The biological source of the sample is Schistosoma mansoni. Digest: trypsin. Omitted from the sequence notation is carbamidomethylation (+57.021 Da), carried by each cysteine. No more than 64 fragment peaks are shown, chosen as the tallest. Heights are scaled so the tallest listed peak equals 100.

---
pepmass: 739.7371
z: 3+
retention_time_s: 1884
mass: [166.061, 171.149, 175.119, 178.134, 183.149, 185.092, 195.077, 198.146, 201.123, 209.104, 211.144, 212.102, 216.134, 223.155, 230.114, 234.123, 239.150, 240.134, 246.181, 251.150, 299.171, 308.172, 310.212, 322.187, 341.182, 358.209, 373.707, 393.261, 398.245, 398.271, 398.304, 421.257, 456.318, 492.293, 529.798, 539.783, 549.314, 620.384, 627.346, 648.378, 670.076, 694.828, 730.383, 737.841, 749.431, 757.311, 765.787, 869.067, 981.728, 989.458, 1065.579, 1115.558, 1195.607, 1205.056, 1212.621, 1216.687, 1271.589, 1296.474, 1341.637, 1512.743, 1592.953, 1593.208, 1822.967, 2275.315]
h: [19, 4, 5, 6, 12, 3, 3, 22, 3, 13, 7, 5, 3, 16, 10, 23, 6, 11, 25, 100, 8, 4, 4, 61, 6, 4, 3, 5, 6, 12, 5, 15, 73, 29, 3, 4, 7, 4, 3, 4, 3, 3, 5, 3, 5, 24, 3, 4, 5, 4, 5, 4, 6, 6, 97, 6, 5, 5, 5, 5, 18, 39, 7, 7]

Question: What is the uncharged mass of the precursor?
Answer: 2216.189 Da; that is (m/z − 1.00728) times 3.

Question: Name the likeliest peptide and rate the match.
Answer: LHAVAGVTQKPNQSTNDPIVK
Certainty: 0.99

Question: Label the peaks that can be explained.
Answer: int. PI-CO at 183.15, int. VT at 201.12, int. HA at 209.10, int. PI at 211.14, int. PN at 212.10, a2+ at 223.16, int. TQ at 230.11, y2+ at 246.18, b2+ at 251.15, int. AVAG at 299.17, int. HAV at 308.17, int. PIV at 310.21, b3+ at 322.19, int. TQK at 358.21, a4+ at 393.26, b4+ at 421.26, y4+ at 456.32, b5+ at 492.29, b6+ at 549.31, a7+ at 620.38, b7+ at 648.38, b8+ at 749.43, y11+ at 1212.62, b12+ at 1216.69

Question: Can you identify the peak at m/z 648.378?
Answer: Identity of m/z 648.378: b7+ - the first 7 residues (LHAVAGV), charge 1+.

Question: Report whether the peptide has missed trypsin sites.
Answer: Count: 0.

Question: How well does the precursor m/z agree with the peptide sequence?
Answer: The m/z calculates to 739.7377, so the error is -0.8 ppm.

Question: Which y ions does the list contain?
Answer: y2, y4 and y11.